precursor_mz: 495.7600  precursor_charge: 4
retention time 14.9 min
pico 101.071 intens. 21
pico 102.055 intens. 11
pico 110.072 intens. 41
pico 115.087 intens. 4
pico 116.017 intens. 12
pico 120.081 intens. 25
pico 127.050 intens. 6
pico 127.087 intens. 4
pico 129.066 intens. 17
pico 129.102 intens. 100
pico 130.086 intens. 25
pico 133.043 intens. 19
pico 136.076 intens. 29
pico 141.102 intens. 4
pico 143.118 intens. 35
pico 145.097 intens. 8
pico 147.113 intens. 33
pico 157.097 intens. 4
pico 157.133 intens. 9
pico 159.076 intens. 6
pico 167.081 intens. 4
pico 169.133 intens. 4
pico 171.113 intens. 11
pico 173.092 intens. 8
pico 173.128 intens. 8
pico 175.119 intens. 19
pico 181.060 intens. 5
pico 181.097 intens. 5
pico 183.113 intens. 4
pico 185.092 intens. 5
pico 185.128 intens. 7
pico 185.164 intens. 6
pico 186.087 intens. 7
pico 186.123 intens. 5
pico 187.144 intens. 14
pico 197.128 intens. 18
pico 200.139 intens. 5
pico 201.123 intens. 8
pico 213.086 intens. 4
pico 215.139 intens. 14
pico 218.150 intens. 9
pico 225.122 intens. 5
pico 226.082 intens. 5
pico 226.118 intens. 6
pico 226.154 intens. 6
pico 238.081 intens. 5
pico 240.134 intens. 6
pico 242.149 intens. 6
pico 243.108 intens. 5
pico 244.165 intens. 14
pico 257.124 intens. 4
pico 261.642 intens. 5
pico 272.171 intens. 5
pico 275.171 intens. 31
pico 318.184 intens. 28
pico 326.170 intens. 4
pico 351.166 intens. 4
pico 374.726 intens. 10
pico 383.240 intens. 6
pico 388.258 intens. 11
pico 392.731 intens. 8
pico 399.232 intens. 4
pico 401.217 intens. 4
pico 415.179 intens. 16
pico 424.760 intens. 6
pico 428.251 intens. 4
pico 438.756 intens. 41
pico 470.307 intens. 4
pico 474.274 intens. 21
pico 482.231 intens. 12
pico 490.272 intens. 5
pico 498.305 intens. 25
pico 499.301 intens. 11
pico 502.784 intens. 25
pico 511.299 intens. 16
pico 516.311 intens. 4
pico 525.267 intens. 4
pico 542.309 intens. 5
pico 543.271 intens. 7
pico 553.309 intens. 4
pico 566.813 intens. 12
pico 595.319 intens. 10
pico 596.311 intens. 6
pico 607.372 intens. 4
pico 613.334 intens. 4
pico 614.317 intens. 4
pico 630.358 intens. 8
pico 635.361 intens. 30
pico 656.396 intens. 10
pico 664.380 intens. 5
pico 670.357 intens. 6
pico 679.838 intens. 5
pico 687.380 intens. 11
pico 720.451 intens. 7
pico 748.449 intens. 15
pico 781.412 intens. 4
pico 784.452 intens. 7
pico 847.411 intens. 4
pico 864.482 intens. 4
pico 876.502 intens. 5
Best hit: REIVHLQAGQC(+57.02)GNQIGAK as its M+1 isotope
Estimated probability: 85%
Other possibilities: nothing close
Molecular formula: C82H139N29O26S; Calculated monoisotopic mass: 1978.0167 Da; Intensity explained: 52%
Peaks accounted for: y1 (147.113), y2 (218.150), y3 (275.171), y4 (388.258), y5 (516.311), y6 (630.358), y7 (687.380), y8 (847.411), b3 (399.232), b4 (498.305), b5 (635.361), b5^2 (318.184), b6 (748.449), b6^2 (374.726), b7 (876.502), b7^2 (438.756), b8^2 (474.274), b9^2 (502.784), b10^2 (566.813), y1-H2O (129.102), y1-NH3 (130.086), y2-H2O (200.139), y2-NH3 (201.123), y6-NH3 (613.334), y7-NH3 (670.357), a4 (470.307), a6 (720.451), int(IGA) (242.149), int(QAG) (257.124), immonium Q (101.071), immonium E (102.055), immonium H (110.072), immonium C(cam) (133.043)

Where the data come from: Derived from Homo sapiens. Sample details: material: peripheral blood mononuclear cells; treatment: inflammatory stimulation plus dexamethasone; extract: cytoplasmic proteins. Enzyme used for proteolysis: trypsin. Ion dissociation was performed by HCD.